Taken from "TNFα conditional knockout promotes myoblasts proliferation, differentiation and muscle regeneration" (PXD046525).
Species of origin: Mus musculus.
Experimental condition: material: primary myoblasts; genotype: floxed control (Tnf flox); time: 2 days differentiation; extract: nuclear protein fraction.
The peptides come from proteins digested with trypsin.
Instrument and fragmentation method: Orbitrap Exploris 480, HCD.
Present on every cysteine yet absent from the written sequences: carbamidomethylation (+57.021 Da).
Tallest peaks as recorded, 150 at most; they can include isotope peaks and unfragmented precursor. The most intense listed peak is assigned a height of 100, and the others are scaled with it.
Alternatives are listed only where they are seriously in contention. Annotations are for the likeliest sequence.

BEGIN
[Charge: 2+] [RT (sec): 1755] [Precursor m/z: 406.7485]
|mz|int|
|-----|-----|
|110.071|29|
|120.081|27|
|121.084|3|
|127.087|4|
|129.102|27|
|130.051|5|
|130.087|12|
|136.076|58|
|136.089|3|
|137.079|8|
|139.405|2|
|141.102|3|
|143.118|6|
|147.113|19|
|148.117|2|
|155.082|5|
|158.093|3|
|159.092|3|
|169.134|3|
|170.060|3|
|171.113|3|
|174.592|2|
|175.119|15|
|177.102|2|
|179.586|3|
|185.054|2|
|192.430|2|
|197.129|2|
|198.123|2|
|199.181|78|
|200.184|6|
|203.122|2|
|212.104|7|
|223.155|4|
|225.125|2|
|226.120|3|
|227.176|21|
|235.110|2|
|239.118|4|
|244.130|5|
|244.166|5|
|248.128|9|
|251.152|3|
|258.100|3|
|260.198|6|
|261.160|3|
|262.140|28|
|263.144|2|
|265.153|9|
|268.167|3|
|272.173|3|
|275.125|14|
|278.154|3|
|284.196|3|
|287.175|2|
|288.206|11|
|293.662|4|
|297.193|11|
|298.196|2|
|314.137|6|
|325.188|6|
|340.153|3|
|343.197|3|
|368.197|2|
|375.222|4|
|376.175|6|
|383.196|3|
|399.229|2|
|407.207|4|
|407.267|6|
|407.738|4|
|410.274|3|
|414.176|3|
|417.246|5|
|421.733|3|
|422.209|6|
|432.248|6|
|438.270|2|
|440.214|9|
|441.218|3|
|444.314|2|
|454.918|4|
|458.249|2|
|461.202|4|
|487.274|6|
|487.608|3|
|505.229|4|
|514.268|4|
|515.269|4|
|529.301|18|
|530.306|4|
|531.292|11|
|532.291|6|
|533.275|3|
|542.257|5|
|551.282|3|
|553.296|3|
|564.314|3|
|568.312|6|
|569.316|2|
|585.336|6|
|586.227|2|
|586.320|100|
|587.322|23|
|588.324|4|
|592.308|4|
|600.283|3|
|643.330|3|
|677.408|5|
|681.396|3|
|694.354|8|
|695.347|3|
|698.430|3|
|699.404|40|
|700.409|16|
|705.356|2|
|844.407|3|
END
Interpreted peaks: 127.087 internal GP-CO, 129.102 y(1)-H2O, 130.087 y(1)-NH3, 143.118 internal LG-CO, 147.113 y(1), 148.117 y(1) isotope, 155.082 internal GP, 171.113 internal LG, 199.181 a(2), 200.184 a(2) isotope, 212.104 internal GPG, 227.176 b(2), 244.130 y(2)-H2O, 262.140 y(2), 263.144 y(2) isotope, 265.153 y(5)++, 268.167 internal LGP, 284.196 b(3), 293.662 y(6)++, 325.188 internal LGPG, 375.222 y(3), 383.196 internal PGLN(deam), 410.274 a(5), 432.248 y(4), 438.270 b(5), 529.301 y(5), 530.306 y(5) isotope, 586.320 y(6), 587.322 y(6) isotope, 588.324 y(6) 2nd isotope, 699.404 y(7), 700.409 y(7) isotope
Match: ILGPGLN(deam)K (very high)
Chemical formula: C37H65N9O11 | Calculated monoisotopic mass: 811.4804 Da | Precursor mass error: +2.6 ppm | Share of listed intensity explained: 51% | Backbone bonds with an ion: 7 of 7 | Measured neutral mass: 811.482 Da | Stretches of unproven order: none